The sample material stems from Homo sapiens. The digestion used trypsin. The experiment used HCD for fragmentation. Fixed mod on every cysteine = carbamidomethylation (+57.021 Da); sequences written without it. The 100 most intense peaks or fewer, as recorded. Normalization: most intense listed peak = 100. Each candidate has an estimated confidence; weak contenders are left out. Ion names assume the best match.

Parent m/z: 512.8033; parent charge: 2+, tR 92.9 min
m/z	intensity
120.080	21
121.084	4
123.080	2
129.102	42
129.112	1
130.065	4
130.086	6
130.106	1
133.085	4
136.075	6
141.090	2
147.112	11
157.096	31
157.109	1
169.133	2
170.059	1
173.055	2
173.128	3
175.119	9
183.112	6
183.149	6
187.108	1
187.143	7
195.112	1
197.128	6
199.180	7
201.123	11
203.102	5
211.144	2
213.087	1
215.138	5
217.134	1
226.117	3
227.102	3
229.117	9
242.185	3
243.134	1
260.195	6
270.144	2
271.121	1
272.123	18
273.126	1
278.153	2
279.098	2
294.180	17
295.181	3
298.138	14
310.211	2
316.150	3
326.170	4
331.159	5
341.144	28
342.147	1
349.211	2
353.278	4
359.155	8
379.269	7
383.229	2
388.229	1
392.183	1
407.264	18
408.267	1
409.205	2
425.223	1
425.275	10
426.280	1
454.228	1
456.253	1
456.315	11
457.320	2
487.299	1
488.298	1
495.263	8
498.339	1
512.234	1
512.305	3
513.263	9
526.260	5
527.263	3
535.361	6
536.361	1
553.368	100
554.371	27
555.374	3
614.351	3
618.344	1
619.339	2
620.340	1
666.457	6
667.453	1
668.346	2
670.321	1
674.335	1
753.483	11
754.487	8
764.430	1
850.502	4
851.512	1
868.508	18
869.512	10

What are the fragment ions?
147.11: y1
260.20: y2
456.32: y4
553.37: y5
666.46: y6
753.48: y7
868.51: y8
157.10: b1
272.12: b2
359.16: b3
130.09: y1-NH3
242.19: y2-H2O
850.50: y8-H2O
341.14: b3-H2O
454.23: b4-H2O
129.10: a1
331.16: a3
169.13: int. PV-CO
173.13: int. SL-CO
183.11: int. SL-H2O
183.15: int. LP-CO
195.11: int. PP
197.13: int. PV
201.12: int. SL
211.14: int. LP
294.18: int. PPV
298.14: int. DSL-H2O
310.21: int. PVI
316.15: int. DSL
407.26: int. LPPV
273.13: b2 isotope
295.18: int. PPV isotope
342.15: b3-H2O isotope
408.27: int. LPPV isotope
457.32: y4 isotope
554.37: y5 isotope
555.37: y5 2nd isotope
754.49: y7 isotope
851.51: y8-H2O isotope
869.51: y8 isotope

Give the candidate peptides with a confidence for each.
[Carbamyl]-LDSLPPVIK
Estimated probability: 99%

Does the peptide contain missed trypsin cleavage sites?
None.

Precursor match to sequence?
The error is -4.3 ppm, given a calculated m/z of 512.8055.

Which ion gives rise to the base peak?
m/z 553.368 = y5; the last 5 residues (PPVIK), charge 1+.